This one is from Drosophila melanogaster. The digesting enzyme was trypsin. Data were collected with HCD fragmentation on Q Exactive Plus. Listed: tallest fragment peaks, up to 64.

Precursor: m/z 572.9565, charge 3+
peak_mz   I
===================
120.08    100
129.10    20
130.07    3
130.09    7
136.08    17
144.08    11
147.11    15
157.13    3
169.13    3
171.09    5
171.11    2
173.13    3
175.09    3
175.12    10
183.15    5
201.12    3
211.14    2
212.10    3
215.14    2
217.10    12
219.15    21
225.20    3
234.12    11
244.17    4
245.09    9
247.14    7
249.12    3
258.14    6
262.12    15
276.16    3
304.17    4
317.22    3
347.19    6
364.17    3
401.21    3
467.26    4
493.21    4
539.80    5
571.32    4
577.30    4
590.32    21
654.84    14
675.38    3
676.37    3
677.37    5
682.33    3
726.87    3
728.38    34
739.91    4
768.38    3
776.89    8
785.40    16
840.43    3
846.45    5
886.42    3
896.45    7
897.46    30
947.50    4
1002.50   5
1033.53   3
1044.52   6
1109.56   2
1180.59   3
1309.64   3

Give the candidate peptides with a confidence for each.
FNFETGRIELYAEK (prob. 99%)

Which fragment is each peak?
immonium F (120.08), y1-H2O+ (129.10), y1-NH3+ (130.09), immonium Y (136.08), y1+ (147.11), a2+ (234.12), b2-NH3+ (245.09), y2-H2O+ (258.14), b2+ (262.12), y2+ (276.16), y3+ (347.19), y9++ (539.80), y10++ (590.32), y11++ (654.84), y12++ (728.38), y13++ (785.40)
Probably co-isolated: VFGYVMEGLK [z=2] - b2+ (247.14), b3+ (304.17), y3+ (317.22), y5+ (577.30), y6+ (676.37), y8+ (896.45)